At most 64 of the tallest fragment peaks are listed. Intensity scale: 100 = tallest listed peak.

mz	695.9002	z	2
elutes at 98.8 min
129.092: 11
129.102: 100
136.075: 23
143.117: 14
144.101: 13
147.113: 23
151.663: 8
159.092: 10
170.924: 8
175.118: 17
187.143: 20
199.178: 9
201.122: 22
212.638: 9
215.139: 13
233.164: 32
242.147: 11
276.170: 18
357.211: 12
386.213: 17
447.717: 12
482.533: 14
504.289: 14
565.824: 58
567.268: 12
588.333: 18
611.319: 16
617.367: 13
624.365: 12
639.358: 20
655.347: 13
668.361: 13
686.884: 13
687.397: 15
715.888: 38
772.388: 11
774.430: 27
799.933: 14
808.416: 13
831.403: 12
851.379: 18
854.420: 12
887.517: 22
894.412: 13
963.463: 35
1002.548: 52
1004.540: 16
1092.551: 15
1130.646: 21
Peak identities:
147.113  y1
588.333  y5
687.397  y6
774.430  y7
887.517  y8
1002.548  y9
1130.646  y10
565.824  y10++
639.358  y11++
504.289  b4
617.367  b5
129.102  y1-H2O
233.164  a2
686.884  parent-H2O++
357.211  KDL internal
Best hit: LFKDLSVLDNVK
Assignment confidence: 0.99
Modified residues: none
Formula: C64H107N15O19
Calculated monoisotopic mass: 1389.7868 Da
Intensity explained: 46%
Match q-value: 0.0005
Precursor neutral mass: 1389.786 Da
Residues whose order the peaks leave open: L8-V11

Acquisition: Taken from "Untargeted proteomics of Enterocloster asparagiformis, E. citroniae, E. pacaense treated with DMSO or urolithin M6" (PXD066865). Sample conditions: material: cell lysate; treatment: vehicle (DMSO); time: 4 h. The proteins were cleaved with trypsin. Spectra were acquired on Orbitrap Fusion.